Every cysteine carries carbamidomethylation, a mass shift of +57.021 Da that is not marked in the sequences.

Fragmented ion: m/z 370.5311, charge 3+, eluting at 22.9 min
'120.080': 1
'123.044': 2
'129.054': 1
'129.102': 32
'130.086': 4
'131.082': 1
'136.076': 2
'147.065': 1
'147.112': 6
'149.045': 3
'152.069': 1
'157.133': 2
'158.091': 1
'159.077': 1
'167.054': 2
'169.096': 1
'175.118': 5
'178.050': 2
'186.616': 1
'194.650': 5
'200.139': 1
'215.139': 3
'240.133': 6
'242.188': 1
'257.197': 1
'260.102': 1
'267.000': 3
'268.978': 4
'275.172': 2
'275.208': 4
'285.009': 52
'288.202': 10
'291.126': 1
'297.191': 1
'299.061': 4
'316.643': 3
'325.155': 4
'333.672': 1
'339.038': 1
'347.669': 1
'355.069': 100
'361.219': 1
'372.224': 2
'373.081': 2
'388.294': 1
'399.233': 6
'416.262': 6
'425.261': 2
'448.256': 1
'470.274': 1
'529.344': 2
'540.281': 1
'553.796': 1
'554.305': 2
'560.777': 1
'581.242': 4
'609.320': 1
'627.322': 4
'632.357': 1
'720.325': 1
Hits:
1. SAHNGNLQLR - very likely
Molecular formula: C45H76N18O15
Error: -2.1 ppm
Cleavages seen: 5 of 9
Protein match: Lupus La protein homolog (Ssb, G3GU92)
Measured neutral mass: 1108.571 Da
Order not fixed by the main ion series: S1-A2, H3-N6
Fragment ions: 175.118 y1+ +R | 288.202 y2+ +L | 416.262 y3+ +Q | 529.344 y4+ +L | 159.077 b2+ +SA | 581.242 b6+ | 291.126 b6++ | 347.669 b7++ +L | 158.091 y1-NH3+ | 399.233 y3-NH3+ | 131.082 a2+

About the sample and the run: The sample was obtained from Cricetulus griseus. The sample: strain: CHO-K1 (monoclonal antibody producing); material: cells; medium: SFM-II; treatment: temperature shift to 31 °C. The protein sample was treated with trypsin for digestion. Instrument and fragmentation method: Orbitrap Eclipse, HCD.